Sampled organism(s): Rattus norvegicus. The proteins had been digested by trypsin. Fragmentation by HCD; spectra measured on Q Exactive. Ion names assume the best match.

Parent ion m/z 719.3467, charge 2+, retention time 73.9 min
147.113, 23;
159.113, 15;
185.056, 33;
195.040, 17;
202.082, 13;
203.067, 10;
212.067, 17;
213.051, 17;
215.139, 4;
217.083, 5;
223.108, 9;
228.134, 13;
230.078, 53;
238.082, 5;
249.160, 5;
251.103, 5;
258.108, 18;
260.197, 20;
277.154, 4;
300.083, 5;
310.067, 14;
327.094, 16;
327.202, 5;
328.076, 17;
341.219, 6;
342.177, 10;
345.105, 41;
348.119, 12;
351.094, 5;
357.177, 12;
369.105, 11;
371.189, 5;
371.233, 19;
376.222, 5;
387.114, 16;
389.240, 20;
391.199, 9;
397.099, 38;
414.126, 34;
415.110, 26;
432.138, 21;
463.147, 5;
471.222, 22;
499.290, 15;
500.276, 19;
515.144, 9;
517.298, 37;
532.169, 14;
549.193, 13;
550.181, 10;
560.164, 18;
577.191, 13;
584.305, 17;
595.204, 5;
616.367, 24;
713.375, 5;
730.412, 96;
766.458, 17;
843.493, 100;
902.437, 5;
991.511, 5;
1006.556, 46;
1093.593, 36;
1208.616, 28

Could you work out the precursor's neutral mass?
Mass (neutral) 1436.679 Da, computed as (m/z − 1.00728) × 2.

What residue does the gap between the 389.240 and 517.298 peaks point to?
With a residue mass of 128.059, glutamine (Q) matches the gap of 128.058.

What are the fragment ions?
y1 (147.11); y2 (260.20); y3 (389.24); y4 (517.30); y5 (616.37); y6 (730.41); y7 (843.49); y8 (1006.56); y9 (1093.59); y10 (1208.62); b2 (230.08); b3 (345.11); b4 (432.14); b5 (595.20); y3-H2O (371.23); y4-H2O (499.29); y4-NH3 (500.28); b2-H2O (212.07); b2-NH3 (213.05); b3-H2O (327.09); b3-NH3 (328.08); b4-H2O (414.13); b4-NH3 (415.11); b5-H2O (577.19); a2 (202.08); int DS-H2O (185.06); int DS (203.07); int SY-CO (223.11); int IN (228.13); int YI-CO (249.16); int SY (251.10); int QE (258.11); int YI (277.15); int INV (327.20); int NVQ (342.18); int VQE (357.18); int YIN (391.20); int NVQE (471.22)

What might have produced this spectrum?
DNDSYINVQEIK
ID confidence: 99%

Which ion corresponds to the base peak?
Assignment for m/z 843.493: y7, i.e. the last 7 residues (INVQEIK), charge 1+.